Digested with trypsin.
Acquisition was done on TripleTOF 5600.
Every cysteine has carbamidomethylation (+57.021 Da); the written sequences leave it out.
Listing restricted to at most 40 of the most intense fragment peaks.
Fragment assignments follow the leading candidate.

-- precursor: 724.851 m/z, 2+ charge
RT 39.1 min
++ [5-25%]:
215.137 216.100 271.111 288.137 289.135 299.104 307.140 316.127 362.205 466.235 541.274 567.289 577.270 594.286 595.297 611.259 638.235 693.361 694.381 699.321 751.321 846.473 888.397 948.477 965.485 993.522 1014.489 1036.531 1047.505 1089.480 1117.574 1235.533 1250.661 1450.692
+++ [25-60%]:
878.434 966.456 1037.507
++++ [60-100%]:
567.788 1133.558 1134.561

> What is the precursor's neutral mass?
1447.687 Da, where the mass equals 2 times (m/z − 1.00728).

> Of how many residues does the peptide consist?
12 residues in total.

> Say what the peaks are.
466.235 = y3+ +QYR; 594.286 = y4+ +Q; 693.361 = y5+ +V; 878.434 = y7+ +GQ; 965.485 = y8+ +S; 1036.531 = y9+ +A; 1133.558 = y10+ +P; 567.289 = y10++; 316.127 = b2+ +WE; 577.270 = y4-NH3+; 288.137 = a2+

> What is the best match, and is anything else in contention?
WEPASGQVQQYR (confidence 0.99)